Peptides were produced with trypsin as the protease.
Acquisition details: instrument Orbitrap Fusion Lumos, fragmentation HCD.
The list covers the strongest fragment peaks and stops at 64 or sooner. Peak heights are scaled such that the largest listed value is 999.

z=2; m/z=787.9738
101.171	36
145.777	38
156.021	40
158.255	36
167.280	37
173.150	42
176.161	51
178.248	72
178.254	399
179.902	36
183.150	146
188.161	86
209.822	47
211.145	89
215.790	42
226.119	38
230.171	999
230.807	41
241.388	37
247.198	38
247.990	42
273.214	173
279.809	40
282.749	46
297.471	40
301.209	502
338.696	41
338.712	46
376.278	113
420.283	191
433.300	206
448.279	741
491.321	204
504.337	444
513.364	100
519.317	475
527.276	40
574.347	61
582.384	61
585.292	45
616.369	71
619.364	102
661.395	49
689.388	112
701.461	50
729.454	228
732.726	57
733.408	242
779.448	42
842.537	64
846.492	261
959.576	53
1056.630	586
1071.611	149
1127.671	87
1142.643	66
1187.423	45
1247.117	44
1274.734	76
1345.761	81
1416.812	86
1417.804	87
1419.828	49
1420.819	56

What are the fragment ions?
183.150 internal PI-CO, 211.145 internal PI, 230.171 tag ion, 273.214 a1+, 301.209 b1+, 376.278 y1+, 420.283 a2+, 433.300 y2+, 448.279 b2+, 491.321 a3+, 504.337 y3+, 519.317 b3+, 616.369 b4+, 619.364 y4+, 701.461 a5+, 729.454 b5+, 733.408 y5+, 842.537 b6+, 846.492 y6+, 959.576 y7+, 1056.630 y8+, 1071.611 b8+, 1127.671 y9+, 1142.643 b9+, 1274.734 y10+

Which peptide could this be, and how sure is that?
  [+229.1629]-AFAPIINDAGK[+229.1629]	99%

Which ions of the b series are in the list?
b1, b2, b3, b4, b5, b6, b8 and b9.

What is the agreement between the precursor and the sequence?
The theoretical m/z is 787.9690, which gives an error of +6.1 ppm.

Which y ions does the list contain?
y1, y2, y3, y4, y5, y6, y7, y8, y9 and y10.

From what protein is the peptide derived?
histidine kinase (Dhaf_1240, B8G182), residues 138 to 148.